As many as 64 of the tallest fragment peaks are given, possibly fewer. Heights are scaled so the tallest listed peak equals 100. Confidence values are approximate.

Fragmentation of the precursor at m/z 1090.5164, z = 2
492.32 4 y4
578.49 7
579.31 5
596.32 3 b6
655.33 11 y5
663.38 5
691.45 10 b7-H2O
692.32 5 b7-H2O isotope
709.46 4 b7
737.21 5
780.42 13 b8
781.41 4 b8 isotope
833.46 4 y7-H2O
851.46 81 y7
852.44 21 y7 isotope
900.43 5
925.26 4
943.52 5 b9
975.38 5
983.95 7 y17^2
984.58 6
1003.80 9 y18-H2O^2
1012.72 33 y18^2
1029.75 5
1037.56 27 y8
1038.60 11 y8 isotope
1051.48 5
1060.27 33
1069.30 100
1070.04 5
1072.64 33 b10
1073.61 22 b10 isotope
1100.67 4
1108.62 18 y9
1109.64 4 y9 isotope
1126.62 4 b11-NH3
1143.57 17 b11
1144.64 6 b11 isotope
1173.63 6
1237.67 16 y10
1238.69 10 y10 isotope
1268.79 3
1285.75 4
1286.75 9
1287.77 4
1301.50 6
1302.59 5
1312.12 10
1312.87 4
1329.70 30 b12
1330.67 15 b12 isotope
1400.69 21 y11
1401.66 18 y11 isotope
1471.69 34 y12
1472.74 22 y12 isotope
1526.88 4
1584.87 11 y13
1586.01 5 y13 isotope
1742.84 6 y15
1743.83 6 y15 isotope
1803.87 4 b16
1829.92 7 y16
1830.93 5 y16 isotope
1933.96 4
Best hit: (carb)-LGHSGTIAYEAWPVYDETK, fairly confident, 85%
Mods: carbamylation on the N-terminus | Elemental formula: C99H142N24O32 | Intensity explained: 69% | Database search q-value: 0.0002 | Protein match: Leucine--tRNA ligase (leuS, P36430) | Protein positions: 720-738 | Precursor neutral mass: 2179.018 Da | Order taken from the database: G5-T6, P13-V14, E17-K19

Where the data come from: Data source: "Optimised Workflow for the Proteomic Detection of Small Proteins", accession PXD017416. Taxonomy: Bacillus subtilis subsp. subtilis str. 168. The proteins had been digested by trypsin. Fragmentation was carried out by CID. Expect fragment mass errors of up to 0.5 m/z.